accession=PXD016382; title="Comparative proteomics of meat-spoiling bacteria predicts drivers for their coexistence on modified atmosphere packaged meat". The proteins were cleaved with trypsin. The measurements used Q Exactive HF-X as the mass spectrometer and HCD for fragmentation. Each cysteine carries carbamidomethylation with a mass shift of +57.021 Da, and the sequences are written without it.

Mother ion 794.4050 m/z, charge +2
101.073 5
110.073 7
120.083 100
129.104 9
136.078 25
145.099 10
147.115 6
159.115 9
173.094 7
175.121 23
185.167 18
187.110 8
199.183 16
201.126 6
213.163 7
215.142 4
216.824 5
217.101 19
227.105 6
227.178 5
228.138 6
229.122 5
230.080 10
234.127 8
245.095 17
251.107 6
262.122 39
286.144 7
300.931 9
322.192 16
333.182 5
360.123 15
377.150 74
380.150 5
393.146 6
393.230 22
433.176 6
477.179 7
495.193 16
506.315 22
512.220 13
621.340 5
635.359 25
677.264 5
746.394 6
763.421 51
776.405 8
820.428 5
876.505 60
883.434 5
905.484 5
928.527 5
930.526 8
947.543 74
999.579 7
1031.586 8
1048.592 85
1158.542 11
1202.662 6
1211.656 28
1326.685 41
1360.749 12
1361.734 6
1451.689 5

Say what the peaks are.
- Q immonium, 101.073
- F immonium, 120.083
- Y immonium, 136.078
- int(TA-CO), 145.099
- int(TA), 173.094
- y1, 175.121
- int(ND), 230.080
- a2, 234.127
- b2-NH3, 245.095
- b2, 262.122
- y2, 322.192
- b3-NH3, 360.123
- b3, 377.150
- int(DYT), 380.150
- int(NDY), 393.146
- y3, 393.230
- y4, 506.315
- y5, 635.359
- y6-NH3, 746.394
- y6, 763.421
- y7, 876.505
- y8, 947.543
- y9, 1048.592
- y10, 1211.656
- y11, 1326.685

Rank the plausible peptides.
  FNDYTALQELAFR | 0.99

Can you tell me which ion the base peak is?
m/z 120.083 is identified as F immonium, representing the immonium ion of phenylalanine.

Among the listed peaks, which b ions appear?
b2 and b3.

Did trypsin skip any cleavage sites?
The peptide contains none.